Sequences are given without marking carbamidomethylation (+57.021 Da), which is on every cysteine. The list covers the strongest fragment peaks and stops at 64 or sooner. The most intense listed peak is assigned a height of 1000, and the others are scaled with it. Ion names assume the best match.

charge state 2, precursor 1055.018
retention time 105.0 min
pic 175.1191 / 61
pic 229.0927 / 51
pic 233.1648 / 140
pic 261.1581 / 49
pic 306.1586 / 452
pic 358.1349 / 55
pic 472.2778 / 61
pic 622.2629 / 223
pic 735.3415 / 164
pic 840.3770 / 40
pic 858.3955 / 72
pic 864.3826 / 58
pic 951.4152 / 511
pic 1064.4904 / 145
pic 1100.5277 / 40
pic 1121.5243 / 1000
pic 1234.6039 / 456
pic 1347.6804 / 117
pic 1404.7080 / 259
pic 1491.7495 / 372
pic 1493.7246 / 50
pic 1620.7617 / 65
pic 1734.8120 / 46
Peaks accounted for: y(10) at 1121.5243 | y(8) at 951.4152 | y(11) at 1234.6039 | y(2) at 306.1586 | y(14) at 1491.7495 | y(13) at 1404.7080 | y(5) at 622.2629 | y(6) at 735.3415 | y(9) at 1064.4904 | a(2) at 233.1648 | y(12) at 1347.6804 | b(8)-NH3 at 858.3955 | y(15) at 1620.7617 | y(1) at 175.1191 | y(7) at 864.3826 | internal NNE at 358.1349 | internal NN at 229.0927 | b(2) at 261.1581 | y(16) at 1734.8120
ID: IFNNESGLLGISELSNDMR, 99%
Modifications: none | Monoisotopic mass: 2108.0208 Da | Matched intensity: 96% | Bonds covered: 15 of 18 | Source protein: Acetate kinase (ackA, Q8DS57) | Neutral mass: 2108.021 Da

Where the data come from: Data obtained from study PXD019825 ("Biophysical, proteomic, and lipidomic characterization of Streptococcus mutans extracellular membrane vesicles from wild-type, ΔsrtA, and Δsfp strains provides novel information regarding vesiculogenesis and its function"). Sample from Streptococcus mutans serotype C. The sample: material: cytoplasmic membrane; medium: Terleckyj defined medium; genotype: srtA deletion. The proteins were cleaved with trypsin. Instrument used: Q Exactive HF.